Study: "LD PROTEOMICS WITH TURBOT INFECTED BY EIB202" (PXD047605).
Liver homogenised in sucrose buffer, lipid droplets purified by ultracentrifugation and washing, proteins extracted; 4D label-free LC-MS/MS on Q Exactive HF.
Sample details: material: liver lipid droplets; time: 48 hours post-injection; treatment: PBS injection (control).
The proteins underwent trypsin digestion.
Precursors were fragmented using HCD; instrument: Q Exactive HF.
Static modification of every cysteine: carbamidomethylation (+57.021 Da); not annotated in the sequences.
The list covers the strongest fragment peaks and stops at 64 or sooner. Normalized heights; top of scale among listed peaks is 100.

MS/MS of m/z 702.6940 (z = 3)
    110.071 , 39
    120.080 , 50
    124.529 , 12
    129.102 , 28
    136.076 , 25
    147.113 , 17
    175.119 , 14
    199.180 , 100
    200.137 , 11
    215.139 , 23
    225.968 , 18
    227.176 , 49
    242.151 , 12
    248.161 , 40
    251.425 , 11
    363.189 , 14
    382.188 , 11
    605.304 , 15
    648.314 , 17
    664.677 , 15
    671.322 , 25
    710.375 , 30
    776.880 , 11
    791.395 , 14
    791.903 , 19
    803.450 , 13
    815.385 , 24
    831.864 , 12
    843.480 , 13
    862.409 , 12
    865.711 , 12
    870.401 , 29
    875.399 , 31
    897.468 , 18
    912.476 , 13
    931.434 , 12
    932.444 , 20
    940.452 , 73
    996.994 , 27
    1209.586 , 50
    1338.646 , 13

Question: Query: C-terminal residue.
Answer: K = lysine.

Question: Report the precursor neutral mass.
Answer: The neutral mass is 2105.060 Da, from (m/z − 1.00728) × 3.

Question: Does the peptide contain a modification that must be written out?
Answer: No, none to report.

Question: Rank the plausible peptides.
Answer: LLLQYHEPELCSFLDTK
Certainty: secure
Also possible: none

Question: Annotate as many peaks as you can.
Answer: y1+ (147.11) | y2+ (248.16) | y3+ (363.19) | y6+ (710.38) | y7+ (870.40) | y10+ (1209.59) | y15++ (940.45) | y16++ (996.99) | b2+ (227.18) | y1-H2O+ (129.10) | y14-NH3++ (875.40) | a2+ (199.18) | int. LQ (242.15) | imm(H) (110.07) | imm(F) (120.08) | imm(Y) (136.08)

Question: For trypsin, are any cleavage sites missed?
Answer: It has none.

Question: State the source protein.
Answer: TBC1 domain family member 23 (SMAX5B_007883, A0A2U9C5F1), residues 191 to 207; the same sequence is also encoded elsewhere (other genes: 2).